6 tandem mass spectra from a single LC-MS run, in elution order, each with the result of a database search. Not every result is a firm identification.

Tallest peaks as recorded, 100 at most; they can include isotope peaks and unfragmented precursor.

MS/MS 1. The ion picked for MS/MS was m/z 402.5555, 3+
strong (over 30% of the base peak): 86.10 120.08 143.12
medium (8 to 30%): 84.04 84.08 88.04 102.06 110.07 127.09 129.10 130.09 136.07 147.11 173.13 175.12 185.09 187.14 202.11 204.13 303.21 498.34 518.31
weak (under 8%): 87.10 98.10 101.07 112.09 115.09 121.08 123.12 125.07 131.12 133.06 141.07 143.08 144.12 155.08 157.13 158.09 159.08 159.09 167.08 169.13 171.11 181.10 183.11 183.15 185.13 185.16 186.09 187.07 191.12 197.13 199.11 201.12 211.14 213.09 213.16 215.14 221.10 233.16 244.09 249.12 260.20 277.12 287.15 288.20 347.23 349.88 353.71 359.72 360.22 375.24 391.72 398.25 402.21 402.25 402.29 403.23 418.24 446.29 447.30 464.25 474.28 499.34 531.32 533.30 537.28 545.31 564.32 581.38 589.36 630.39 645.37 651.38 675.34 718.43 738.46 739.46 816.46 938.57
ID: DPPLHM(+15.99)PLLR with an M+1 precursor, probability 80%
Assignments: 86.10: immonium L/I | 87.10: immonium L/I isotope | 88.04: a1 | 110.07: immonium H | 112.09: immonium R-NH3 | 158.09: y1-NH3 | 175.12: y1 | 185.09: a2 | 213.09: b2 | 288.20: y2 | 359.72: y6-CH4SO^2+ | 360.22: y6-CH4SO^2+ isotope | 391.72: y6^2+ | 498.34: y4 | 499.34: y4 isotope | 545.31: y9^2+ | 581.38: y5-CH4SO | 645.37: y5 | 718.43: y6-CH4SO

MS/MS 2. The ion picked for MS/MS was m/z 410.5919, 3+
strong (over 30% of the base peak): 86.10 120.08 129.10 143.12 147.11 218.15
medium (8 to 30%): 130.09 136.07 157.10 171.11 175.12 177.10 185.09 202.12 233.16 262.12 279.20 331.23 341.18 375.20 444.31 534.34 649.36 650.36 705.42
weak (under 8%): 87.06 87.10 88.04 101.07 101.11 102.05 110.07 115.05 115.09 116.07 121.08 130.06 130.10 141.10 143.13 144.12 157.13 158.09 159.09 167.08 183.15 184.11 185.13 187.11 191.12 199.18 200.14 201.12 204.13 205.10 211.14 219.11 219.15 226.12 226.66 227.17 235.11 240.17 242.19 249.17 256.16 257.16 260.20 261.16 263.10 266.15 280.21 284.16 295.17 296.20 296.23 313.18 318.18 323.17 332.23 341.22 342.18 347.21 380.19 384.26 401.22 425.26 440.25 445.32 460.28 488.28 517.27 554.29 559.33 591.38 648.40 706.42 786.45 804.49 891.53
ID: LKPSVGGFLLAK, probability 99%
Chemical formula: C59H100N14O14
Precursor mass error: -0.4 ppm
Bonds covered: 10 of 11
Assignments: 86.10: immonium L/I | 87.06: int GG-CO | 87.10: immonium L/I isotope | 101.11: immonium K | 115.05: int GG | 120.08: immonium F | 121.08: immonium F isotope | 129.10: y1-H2O | 130.09: y1-NH3 | 130.10: y1-H2O isotope | 147.11: y1 | 157.10: int VG | 157.13: int LA-CO | 167.08: int PS-H2O | 177.10: int GF-CO | 185.09: int PS | 185.13: int LA | 187.11: int SV | 199.18: int LL-CO | 200.14: y2-H2O | 201.12: y2-NH3 | 205.10: int GF | 218.15: y2 | 219.15: y2 isotope | 227.17: int LL | 233.16: int FL-CO | 242.19: b2 | 261.16: int FL | 262.12: int GGF | 266.15: int PSV-H2O | 284.16: int PSV | 295.17: int KPS-H2O | 296.20: y5^2+ | 313.18: int KPS | 318.18: int GFL | 331.23: y3 | 332.23: y3 isotope | 341.18: int PSVG | 342.18: int PSVG isotope | 375.20: int GGFL | 444.31: y4 | 445.32: y4 isotope | 591.38: y5 | 648.40: y6 | 705.42: y7 | 706.42: y7 isotope | 786.45: b8 | 804.49: y8 | 891.53: y9

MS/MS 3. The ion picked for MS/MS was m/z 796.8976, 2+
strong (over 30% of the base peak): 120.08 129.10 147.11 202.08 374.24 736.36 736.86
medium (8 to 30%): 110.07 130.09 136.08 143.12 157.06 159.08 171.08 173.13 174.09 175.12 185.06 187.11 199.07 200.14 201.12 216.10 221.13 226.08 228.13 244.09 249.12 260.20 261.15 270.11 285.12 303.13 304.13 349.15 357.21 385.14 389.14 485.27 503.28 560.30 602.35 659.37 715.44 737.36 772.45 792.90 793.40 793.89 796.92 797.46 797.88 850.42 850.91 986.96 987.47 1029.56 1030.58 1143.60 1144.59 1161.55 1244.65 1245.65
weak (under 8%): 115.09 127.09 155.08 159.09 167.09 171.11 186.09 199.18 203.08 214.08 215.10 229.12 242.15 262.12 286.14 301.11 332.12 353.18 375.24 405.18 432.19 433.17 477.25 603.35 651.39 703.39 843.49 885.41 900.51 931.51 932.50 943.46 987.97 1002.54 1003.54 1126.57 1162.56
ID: SNFTNE(+57.02)QLVENLK, probability 75%
Assignments: 120.08: immonium F | 129.10: y1-H2O | 130.09: y1-NH3 | 147.11: y1 | 174.09: a2 | 185.06: b2-NH3 | 202.08: b2 | 203.08: b2 isotope | 260.20: y2 | 332.12: b3-NH3 | 349.15: b3 | 357.21: y3-NH3 | 374.24: y3 | 375.24: y3 isotope | 432.19: b4-H2O | 433.17: b4-NH3 | 485.27: y4-H2O | 503.28: y4 | 602.35: y5 | 603.35: y5 isotope | 715.44: y6 | 843.49: y7 | 1029.56: y8 | 1126.57: y9-NH3 | 1143.60: y9 | 1144.59: y9 isotope | 1244.65: y10 | 1245.65: y10 isotope

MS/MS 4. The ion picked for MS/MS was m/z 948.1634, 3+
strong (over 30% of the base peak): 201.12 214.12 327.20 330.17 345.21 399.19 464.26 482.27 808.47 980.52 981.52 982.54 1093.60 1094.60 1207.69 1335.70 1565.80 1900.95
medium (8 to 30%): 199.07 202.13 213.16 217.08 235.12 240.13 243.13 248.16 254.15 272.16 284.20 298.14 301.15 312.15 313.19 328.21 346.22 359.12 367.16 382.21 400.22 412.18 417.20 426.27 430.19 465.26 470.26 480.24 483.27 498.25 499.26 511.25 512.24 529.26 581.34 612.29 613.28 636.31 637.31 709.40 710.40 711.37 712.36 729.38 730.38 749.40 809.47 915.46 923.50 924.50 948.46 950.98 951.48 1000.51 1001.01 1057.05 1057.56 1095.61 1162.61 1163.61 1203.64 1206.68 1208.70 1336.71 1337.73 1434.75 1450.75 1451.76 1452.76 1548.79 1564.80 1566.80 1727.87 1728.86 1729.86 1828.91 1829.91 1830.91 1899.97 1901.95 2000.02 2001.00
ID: SIESVNVIVATYN(+0.98)DELLGDVQVHPTK with an M+1 precursor, probability 75%; or SIESVNVIVATYNDELLGDVQVHPTK with an M+2 precursor, probability 15%
Assignments, taking the likeliest candidate: 199.07: int ES-H2O | 201.12: b2 | 202.13: b2 isotope | 213.16: int VI | 214.12: int VN | 217.08: int ES | 235.12: int HP | 243.13: int IE | 248.16: y2 | 254.15: int VAT-H2O | 272.16: int VAT | 284.20: int IVA | 301.15: int SVN | 312.15: b3-H2O | 313.19: int VNV | 327.20: y3-H2O | 328.21: y3-H2O isotope | 330.17: b3 | 345.21: y3 | 346.22: y3 isotope | 399.19: b4-H2O | 400.22: int SVNV | 417.20: b4 | 426.27: int VNVI | 430.19: int ESVN | 464.26: y4-H2O | 465.26: y4-H2O isotope | 482.27: y4 | 483.27: y4 isotope | 498.25: b5-H2O | 499.26: b5-H2O isotope | 581.34: y5 | 612.29: b6-H2O | 613.28: b6-NH3 | 709.40: y6 | 710.40: y6 isotope | 711.37: b7-H2O | 712.36: b7-NH3 | 729.38: b7 | 730.38: b7 isotope | 808.47: y7 | 809.47: y7 isotope | 915.46: y16^2+ | 923.50: y8 | 924.50: y8 isotope | 950.98: y17^2+ | 951.48: y17^2+ isotope | 980.52: y9 | 981.52: y9 isotope | 1000.51: y18^2+ | 1001.01: y18^2+ isotope | 1057.05: y19^2+ | 1057.56: y19^2+ isotope | 1093.60: y10 | 1094.60: y10 isotope | 1095.61: y10 2nd isotope | 1163.61: y21^2+ | 1206.68: y11 | 1207.69: y11 isotope | 1208.70: y11 2nd isotope | 1335.70: y12 | 1336.71: y12 isotope | 1450.75: y13 | 1451.76: y13 isotope | 1452.76: y13 2nd isotope | 1565.80: y14 | 1566.80: y14 isotope | 1728.86: y15 | 1729.86: y15 isotope | 1829.91: y16 | 1830.91: y16 isotope | 1900.95: y17 | 1901.95: y17 isotope | 2000.02: y18

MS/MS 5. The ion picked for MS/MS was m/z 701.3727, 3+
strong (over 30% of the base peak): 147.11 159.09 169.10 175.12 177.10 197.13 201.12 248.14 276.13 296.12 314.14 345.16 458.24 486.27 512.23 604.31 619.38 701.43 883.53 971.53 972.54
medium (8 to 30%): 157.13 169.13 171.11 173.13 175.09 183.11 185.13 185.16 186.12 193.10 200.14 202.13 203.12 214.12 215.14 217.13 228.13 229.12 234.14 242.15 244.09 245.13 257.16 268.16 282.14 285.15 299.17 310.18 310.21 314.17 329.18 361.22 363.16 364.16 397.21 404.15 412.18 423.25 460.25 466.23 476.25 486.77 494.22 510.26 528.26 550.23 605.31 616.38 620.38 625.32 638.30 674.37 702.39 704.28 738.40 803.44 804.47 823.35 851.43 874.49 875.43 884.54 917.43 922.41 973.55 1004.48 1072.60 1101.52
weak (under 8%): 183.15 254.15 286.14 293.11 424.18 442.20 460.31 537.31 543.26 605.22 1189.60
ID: (+57.02)-FASIQPTDLTPAVEDLLSK, probability 75%
Assignments: 147.11: y1 | 177.10: a1 | 234.14: y2 | 248.14: a2 | 268.16: int PAV | 276.13: b2 | 296.12: int PTD-H2O | 314.14: int PTD | 329.18: int SIQ | 345.16: b3-H2O | 363.16: b3 | 397.21: int PAVE | 458.24: b4-H2O | 460.31: y4 | 476.25: b4 | 486.27: y9^2+ | 486.77: y9^2+ isotope | 512.23: int PAVED | 528.26: int PTDLT | 604.31: b5 | 605.31: b5 isotope | 625.32: int PTDLTP | 803.44: y7 | 874.49: y8 | 917.43: b8 | 971.53: y9 | 972.54: y9 isotope | 973.55: y9 2nd isotope

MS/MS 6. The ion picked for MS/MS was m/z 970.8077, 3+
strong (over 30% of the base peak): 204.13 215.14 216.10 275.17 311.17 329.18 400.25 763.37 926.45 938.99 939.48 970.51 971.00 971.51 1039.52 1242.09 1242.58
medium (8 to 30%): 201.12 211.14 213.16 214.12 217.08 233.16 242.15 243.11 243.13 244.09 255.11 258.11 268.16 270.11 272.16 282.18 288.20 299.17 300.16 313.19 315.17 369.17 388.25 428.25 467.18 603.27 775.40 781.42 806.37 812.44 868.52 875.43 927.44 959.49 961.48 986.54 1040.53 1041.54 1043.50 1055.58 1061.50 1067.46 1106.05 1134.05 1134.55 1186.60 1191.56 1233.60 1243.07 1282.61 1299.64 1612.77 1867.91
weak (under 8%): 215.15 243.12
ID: LTNVTDGTEITDSLELFLYC(+57.02)NTIAGK + a sodium ion in place of a proton (+21.982 Da) (site open), probability 40%
Assignments: 201.12: int VT | 204.13: y2 | 214.12: int NV | 215.14: b2 | 216.10: int TN | 217.08: int TD | 242.15: int IAG | 243.13: int LE | 275.17: y3 | 311.17: b3-H2O | 315.17: int TNV | 329.18: b3 | 388.25: y4 | 400.25: a4 | 428.25: b4 | 763.37: y7 | 926.45: y8 | 1039.52: y9 | 1040.53: y9 isotope | 1041.54: y9 2nd isotope | 1134.05: y20^2+ | 1134.55: y20^2+ isotope | 1186.60: y10 | 1191.56: y21^2+ | 1242.09: y22^2+ | 1282.61: y23-H2O^2+

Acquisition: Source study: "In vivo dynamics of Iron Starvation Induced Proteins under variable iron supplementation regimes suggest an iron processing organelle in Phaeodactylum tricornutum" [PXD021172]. This one is from Phaeodactylum tricornutum. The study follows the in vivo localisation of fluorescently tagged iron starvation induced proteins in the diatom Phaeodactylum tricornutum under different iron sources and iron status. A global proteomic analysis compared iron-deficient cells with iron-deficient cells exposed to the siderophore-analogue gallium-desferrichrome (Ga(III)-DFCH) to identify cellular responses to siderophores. Experimental condition: material: cells. The digest was prepared with trypsin. Instrument: Q Exactive Plus.